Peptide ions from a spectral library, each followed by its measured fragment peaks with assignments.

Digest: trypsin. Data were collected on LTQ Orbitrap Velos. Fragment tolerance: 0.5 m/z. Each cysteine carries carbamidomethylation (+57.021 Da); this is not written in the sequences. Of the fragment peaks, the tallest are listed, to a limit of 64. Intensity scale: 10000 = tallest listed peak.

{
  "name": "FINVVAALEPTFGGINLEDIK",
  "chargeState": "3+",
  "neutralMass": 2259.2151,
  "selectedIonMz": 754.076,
  "mz": [375.24, 474.32, 504.35, 553.47, 573.42, 627.48, 642.79, 643.57, 644.45, 645.45, 652.56, 653.46, 698.52, 708.56, 715.50, 716.81, 717.58, 723.10, 723.97, 726.86, 727.92, 729.49, 730.51, 731.46, 732.44, 735.47, 736.49, 737.46, 741.73, 742.66, 773.66, 786.90, 787.56, 799.83, 800.63, 808.82, 809.62, 811.55, 828.47, 829.51, 835.68, 843.58, 844.67, 845.54, 874.54, 878.84, 879.67, 884.81, 885.67, 893.86, 894.66, 901.55, 902.54, 929.44, 930.59, 943.75, 957.59, 958.55, 959.54, 1000.81, 1001.69, 1057.79, 1058.57, 1303.68],
  "ab": [1479, 1263, 1183, 872, 1710, 843, 848, 2041, 2578, 970, 10000, 1013, 960, 1234, 2715, 5879, 4463, 1381, 1112, 1074, 9756, 862, 964, 3491, 1655, 1041, 1826, 859, 930, 1658, 2192, 882, 1953, 867, 1373, 1598, 2089, 1360, 6030, 2764, 1742, 883, 3557, 924, 965, 921, 1105, 1096, 1234, 1118, 1587, 2080, 1113, 1459, 963, 1056, 4512, 5903, 2177, 1407, 966, 1902, 1248, 925],
  "assignment": ["y3 or b3", "b4", "y4", "y10++", "b5", "", "", "", "b6", "b6 iso1", "y12++", "", "", "", "b7", "y13++", "", "", "", "", "", "", "", "y6", "y6 iso1", "", "", "", "", "", "y14++", "", "", "", "", "", "", "b8-NH3", "b8", "b8 iso1", "", "", "y16++ or y7", "", "", "", "", "", "", "", "", "y8", "y8 iso1", "", "", "y18++ or b18++", "b9", "y9", "y9 iso1", "y19++", "", "b20++", "", "y12"]
}
Reliability: 99%

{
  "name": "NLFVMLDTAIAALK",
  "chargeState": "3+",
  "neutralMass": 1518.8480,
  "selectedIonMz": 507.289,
  "mz": [200.10, 227.45, 228.09, 229.15, 331.29, 344.41, 346.78, 359.55, 375.19, 392.43, 393.33, 402.11, 403.21, 406.42, 415.47, 444.47, 446.40, 449.43, 458.45, 462.36, 463.38, 467.90, 474.22, 478.24, 479.35, 480.25, 485.43, 488.32, 489.27, 490.21, 491.43, 492.62, 494.42, 495.59, 496.53, 497.59, 498.51, 515.29, 516.31, 559.91, 564.54, 573.20, 586.39, 587.39, 588.37, 595.59, 605.35, 606.56, 630.68, 638.02, 638.94, 646.08, 647.08, 647.94, 673.51, 687.51, 688.54, 692.43, 699.68, 718.40, 730.40, 784.54, 802.47, 833.51],
  "ab": [1941, 425, 2361, 654, 840, 496, 608, 429, 1420, 588, 582, 2393, 533, 462, 511, 383, 388, 556, 643, 632, 489, 1048, 848, 472, 733, 483, 637, 1117, 1846, 1484, 684, 708, 3623, 2742, 480, 927, 659, 4148, 939, 908, 2142, 622, 1586, 598, 539, 720, 1357, 407, 383, 10000, 2028, 897, 3262, 584, 534, 1426, 404, 1532, 607, 785, 417, 410, 724, 567],
  "assignment": ["a2", "", "b2", "", "y3", "y7++", "", "", "b3", "", "", "y8++ or y4", "", "", "", "", "", "", "", "", "", "b8++", "b4", "", "", "", "", "", "", "", "", "", "b9-H2O++", "", "", "", "", "y5", "y5 iso1", "b10++", "y11-H2O++", "", "y6", "", "", "", "b5", "", "", "y12-H2O++", "", "", "y12++", "", "", "y7 or b13++", "", "", "", "b6", "", "", "y8", "b7"]
}
Reliability: 99%

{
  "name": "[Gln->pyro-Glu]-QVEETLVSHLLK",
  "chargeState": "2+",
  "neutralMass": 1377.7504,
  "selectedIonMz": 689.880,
  "mz": [259.10, 340.19, 342.16, 373.31, 469.22, 510.38, 511.48, 520.51, 534.31, 550.37, 552.26, 553.29, 568.39, 570.28, 575.65, 584.72, 597.38, 598.38, 632.12, 645.40, 647.47, 653.45, 654.44, 656.44, 657.55, 658.65, 660.51, 661.49, 662.67, 664.45, 665.35, 666.45, 667.63, 668.69, 669.87, 670.61, 671.50, 672.45, 673.37, 674.32, 676.42, 677.39, 678.24, 679.52, 680.70, 681.41, 696.45, 697.47, 699.94, 763.69, 782.43, 806.48, 807.96, 809.48, 810.63, 864.47, 867.61, 910.55, 911.57, 921.02, 1119.52, 1120.59, 1232.58, 1233.59],
  "ab": [752, 785, 811, 756, 840, 1757, 1273, 963, 740, 823, 5439, 1079, 966, 2646, 875, 932, 10000, 2440, 767, 1082, 767, 741, 814, 855, 833, 849, 791, 1165, 1211, 872, 6685, 2074, 1624, 872, 967, 1741, 3230, 1875, 925, 1466, 1495, 2297, 1219, 2766, 3110, 1244, 4836, 1764, 737, 868, 1333, 884, 2520, 4612, 2961, 3196, 1020, 3779, 1923, 2250, 1707, 783, 2028, 1097],
  "assignment": ["", "b3", "", "y3", "b4", "y4", "", "y9++", "", "", "b5-H2O", "", "", "b5", "", "", "y5", "y5 iso1", "", "", "", "", "", "", "", "", "", "", "", "", "b6-H2O", "b6-H2O iso1", "", "", "", "", "", "", "", "", "", "", "", "", "p-H2O++", "", "y6", "y6 iso1", "", "", "b7", "", "", "y7", "y7 iso1", "", "", "y8", "y8 iso1", "", "b10", "b10 iso1", "b11", "b11 iso1"]
}
Reliability: 99%

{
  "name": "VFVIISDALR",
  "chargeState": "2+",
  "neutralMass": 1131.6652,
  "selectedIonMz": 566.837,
  "mz": [219.07, 247.12, 346.12, 359.24, 431.30, 453.52, 459.32, 473.34, 474.27, 475.22, 480.83, 504.32, 517.28, 518.39, 522.42, 527.48, 531.29, 537.46, 538.56, 539.51, 540.43, 542.59, 543.46, 544.52, 545.44, 547.40, 548.42, 549.37, 550.47, 551.51, 552.60, 553.42, 554.28, 555.18, 556.56, 557.50, 561.27, 572.33, 631.37, 641.55, 659.42, 662.34, 674.38, 675.37, 684.63, 685.58, 699.24, 703.49, 704.56, 711.54, 712.38, 717.38, 719.58, 720.52, 721.42, 734.61, 735.68, 741.42, 776.53, 787.42, 827.77, 845.39, 886.48, 958.48],
  "ab": [1907, 3567, 4475, 3684, 1783, 1254, 5703, 1512, 3848, 1364, 2426, 1351, 1400, 2749, 1997, 1251, 1240, 1267, 2136, 1418, 1448, 1245, 1331, 3867, 2133, 2590, 3813, 3789, 1528, 2070, 1251, 1550, 4727, 3035, 4282, 3855, 3015, 2131, 1434, 1328, 2542, 2742, 10000, 1372, 1432, 1798, 1559, 1802, 3064, 2734, 1227, 1685, 4167, 8511, 1603, 2161, 2778, 1198, 1334, 8970, 2542, 1259, 8931, 1588],
  "assignment": ["a2", "b2", "b3", "y3", "a4", "", "b4", "", "y4", "y4 iso1", "", "", "y9++", "", "", "", "", "", "", "", "", "", "", "", "", "", "", "", "", "", "", "", "", "", "", "", "y5", "b5", "", "", "b6", "", "y6", "y6 iso1", "", "", "", "", "", "", "", "", "", "", "", "", "", "", "", "y7", "", "b8", "y8", "b9"]
}
Reliability: 99%

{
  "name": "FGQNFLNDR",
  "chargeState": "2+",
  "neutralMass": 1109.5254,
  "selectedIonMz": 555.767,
  "mz": [247.18, 394.32, 404.30, 430.31, 431.94, 433.12, 444.92, 447.36, 453.71, 478.39, 482.46, 483.52, 489.35, 490.67, 491.51, 496.85, 497.53, 504.59, 505.53, 516.50, 517.38, 518.54, 519.56, 520.56, 526.28, 527.28, 528.15, 531.14, 532.45, 533.52, 534.63, 535.60, 536.62, 537.55, 538.52, 539.63, 540.69, 541.52, 542.74, 543.63, 545.23, 546.08, 547.05, 577.37, 594.34, 604.44, 631.49, 653.71, 659.38, 664.40, 666.50, 667.56, 676.45, 690.47, 715.40, 716.43, 717.50, 718.53, 751.47, 778.44, 779.48, 852.49, 862.42, 963.49],
  "ab": [1854, 2495, 4482, 1658, 7646, 1876, 3069, 1754, 2312, 2072, 1458, 1742, 1586, 1760, 1310, 4182, 4619, 1625, 1414, 1432, 8667, 2092, 1798, 1698, 1411, 2307, 1969, 1511, 4258, 2404, 2693, 1317, 3943, 5825, 4246, 1578, 3020, 2299, 1844, 3235, 7734, 10000, 6772, 4651, 2214, 1967, 1686, 1984, 2913, 4287, 2681, 2120, 2316, 1603, 8550, 3052, 1935, 1311, 2465, 5674, 1765, 3923, 2074, 1576],
  "assignment": ["", "", "y3", "b4-NH3", "", "", "", "b4", "", "", "y8++", "", "", "", "", "", "", "", "", "", "y4", "y4 iso1", "", "", "", "", "", "", "", "", "", "", "", "", "", "", "", "", "", "", "", "", "", "", "b5", "", "", "", "", "y5", "", "", "", "b6-NH3", "", "", "", "", "", "y6", "y6 iso1", "", "", "y8"]
}
Reliability: 99%